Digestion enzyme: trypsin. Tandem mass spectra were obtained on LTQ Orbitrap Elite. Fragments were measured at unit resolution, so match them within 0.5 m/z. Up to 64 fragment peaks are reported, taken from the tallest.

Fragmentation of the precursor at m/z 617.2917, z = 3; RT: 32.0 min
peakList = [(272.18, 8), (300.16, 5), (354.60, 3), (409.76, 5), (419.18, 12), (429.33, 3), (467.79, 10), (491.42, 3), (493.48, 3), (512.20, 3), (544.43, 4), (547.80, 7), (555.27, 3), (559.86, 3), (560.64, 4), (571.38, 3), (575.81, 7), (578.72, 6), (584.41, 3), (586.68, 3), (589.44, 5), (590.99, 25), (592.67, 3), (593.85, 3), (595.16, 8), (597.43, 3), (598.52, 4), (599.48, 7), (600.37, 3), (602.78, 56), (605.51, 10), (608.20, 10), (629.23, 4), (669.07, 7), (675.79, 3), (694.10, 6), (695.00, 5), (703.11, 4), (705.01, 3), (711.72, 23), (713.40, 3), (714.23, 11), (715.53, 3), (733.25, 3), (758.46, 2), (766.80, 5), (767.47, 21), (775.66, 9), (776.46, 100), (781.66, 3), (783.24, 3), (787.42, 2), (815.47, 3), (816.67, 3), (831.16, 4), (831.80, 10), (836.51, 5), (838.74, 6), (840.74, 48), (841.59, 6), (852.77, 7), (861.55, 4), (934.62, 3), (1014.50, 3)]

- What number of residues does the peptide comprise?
  The peptide is 16 residues long.

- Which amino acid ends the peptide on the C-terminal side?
  K, that is, lysine.

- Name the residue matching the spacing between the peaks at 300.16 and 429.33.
  A residue mass of 129.04, that of glutamate (E), matches the observed gap of 129.17.

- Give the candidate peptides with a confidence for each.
  [+57.0215]-LEEAEKAADESERGMK
Match confidence: 0.85

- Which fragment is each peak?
  272.18 a2, 300.16 b2, 419.18 y7^2, 429.33 b3, 491.42 y4, 602.78 y11-H2O^2 or y11-NH3^2, 629.23 b5, 675.79 y12^2, 711.72 y13^2, 775.66 y14^2, 831.80 y15-H2O^2 or y15-NH3^2, 836.51 y7, 840.74 y15^2, 1014.50 b9

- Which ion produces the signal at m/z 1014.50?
  m/z 1014.50, ion b9, the first 9 residues (LEEAEKAAD), charge 1+.

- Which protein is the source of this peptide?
  Tropomyosin beta chain (Tpm2, P58774), residues 113 to 128; number of other genes with the same peptide: 4.

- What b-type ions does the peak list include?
  b2, b3, b5 and b9.

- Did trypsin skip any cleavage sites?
  2 (after K6 and R13).